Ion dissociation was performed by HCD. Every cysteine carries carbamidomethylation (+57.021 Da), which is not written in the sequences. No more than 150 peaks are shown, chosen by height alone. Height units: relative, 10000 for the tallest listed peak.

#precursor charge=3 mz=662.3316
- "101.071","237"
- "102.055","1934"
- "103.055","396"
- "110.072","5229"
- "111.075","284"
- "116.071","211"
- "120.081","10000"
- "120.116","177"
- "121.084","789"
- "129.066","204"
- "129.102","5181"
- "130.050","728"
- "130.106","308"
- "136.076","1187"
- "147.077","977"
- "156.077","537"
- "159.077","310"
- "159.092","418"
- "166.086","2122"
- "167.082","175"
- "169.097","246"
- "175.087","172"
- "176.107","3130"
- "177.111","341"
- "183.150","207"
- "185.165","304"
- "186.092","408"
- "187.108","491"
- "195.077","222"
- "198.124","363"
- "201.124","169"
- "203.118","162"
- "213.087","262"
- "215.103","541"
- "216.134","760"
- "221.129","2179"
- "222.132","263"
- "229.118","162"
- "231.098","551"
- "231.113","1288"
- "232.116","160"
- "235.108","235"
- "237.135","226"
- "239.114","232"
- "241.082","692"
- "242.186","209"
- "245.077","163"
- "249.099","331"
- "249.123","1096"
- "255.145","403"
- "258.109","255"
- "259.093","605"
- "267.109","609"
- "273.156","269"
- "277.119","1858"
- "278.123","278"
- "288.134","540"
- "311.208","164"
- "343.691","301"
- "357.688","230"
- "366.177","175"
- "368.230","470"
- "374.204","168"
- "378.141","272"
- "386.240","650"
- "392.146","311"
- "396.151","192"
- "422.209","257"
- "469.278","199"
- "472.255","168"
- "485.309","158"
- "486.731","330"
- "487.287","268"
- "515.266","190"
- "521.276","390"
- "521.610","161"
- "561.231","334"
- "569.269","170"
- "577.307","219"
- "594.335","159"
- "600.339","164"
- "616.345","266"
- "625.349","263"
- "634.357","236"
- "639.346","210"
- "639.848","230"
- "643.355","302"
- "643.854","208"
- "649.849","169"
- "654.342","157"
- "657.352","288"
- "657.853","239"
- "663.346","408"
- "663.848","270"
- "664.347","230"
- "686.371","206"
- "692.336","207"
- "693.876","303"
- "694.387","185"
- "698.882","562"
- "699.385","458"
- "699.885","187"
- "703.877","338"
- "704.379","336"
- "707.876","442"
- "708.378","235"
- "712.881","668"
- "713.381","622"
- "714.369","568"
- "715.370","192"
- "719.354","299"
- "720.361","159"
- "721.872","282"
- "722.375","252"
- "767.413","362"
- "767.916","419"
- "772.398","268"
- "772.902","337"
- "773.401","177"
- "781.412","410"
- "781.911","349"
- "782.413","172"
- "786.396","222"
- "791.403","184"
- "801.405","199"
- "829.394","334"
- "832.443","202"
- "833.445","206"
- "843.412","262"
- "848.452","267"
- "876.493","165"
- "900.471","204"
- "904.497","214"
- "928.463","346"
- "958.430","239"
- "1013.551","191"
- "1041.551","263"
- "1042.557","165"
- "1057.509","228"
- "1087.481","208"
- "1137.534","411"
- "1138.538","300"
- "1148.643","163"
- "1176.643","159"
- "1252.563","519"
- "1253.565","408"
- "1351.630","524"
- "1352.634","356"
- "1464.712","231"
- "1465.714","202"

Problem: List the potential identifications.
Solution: FTGSKLVDYARSVHEEF
Posterior probability: 99%

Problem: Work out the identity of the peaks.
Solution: Imm-E at 102.06; Imm-H at 110.07; Imm-H isotope at 111.08; Imm-F at 120.08; Imm-F isotope at 121.08; Imm-Y at 136.08; int(TG) at 159.08; y_1 at 166.09; int(SV-H2O) at 169.10; int(SV) at 187.11; int(SK-H2O) at 198.12; int(VD) at 215.10; int(SK) at 216.13; a_2 at 221.13; a_2 isotope at 222.13; int(EE-CO) at 231.10; b_2-H2O at 231.11; b_2-H2O isotope at 232.12; int(YA) at 235.11; int(VH) at 237.14; int(HE-CO) at 239.11; int(EE-H2O) at 241.08; int(KL) at 242.19; int(HE-H2O) at 249.10; b_2 at 249.12; int(GSK-H2O) at 255.15; int(EE) at 259.09; int(HE) at 267.11; int(GSK) at 273.16; y_2-H2O at 277.12; y_2-H2O isotope at 278.12; b_3-H2O at 288.13; int(VHE) at 366.18; int(TGSK) at 374.20; int(HEE-H2O) at 378.14; int(GSKL) at 386.24; int(HEE) at 396.15; b_5 at 521.28; y_4 at 561.23; y_9^2 at 569.27; b_6-H2O at 616.35; b_6 at 634.36; b_12-H2O^2 at 654.34; b_13-H2O^2 at 703.88; b_13-H2O^2 isotope at 704.38; b_13^2 at 712.88; b_13^2 isotope at 713.38; b_14-H2O^2 at 772.40; b_14-NH3^2 at 772.90; b_14-NH3^2 isotope at 773.40; b_14^2 at 781.41; b_14^2 isotope at 781.91; b_14^2 2nd isotope at 782.41; b_8 at 848.45; y_9 at 1137.53; y_9 isotope at 1138.54; y_10 at 1252.56; y_10 isotope at 1253.57; y_11 at 1351.63; y_11 isotope at 1352.63; y_12 at 1464.71; y_12 isotope at 1465.71

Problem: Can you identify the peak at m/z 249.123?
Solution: That peak, m/z 249.123, is b_2: the first 2 residues (FT), charge 1+.

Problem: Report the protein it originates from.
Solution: 45 kDa calcium-binding protein (SDF4, Q9BRK5), residues 346 to 362.

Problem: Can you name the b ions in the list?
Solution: b2, b5, b6, b8, b13 and b14.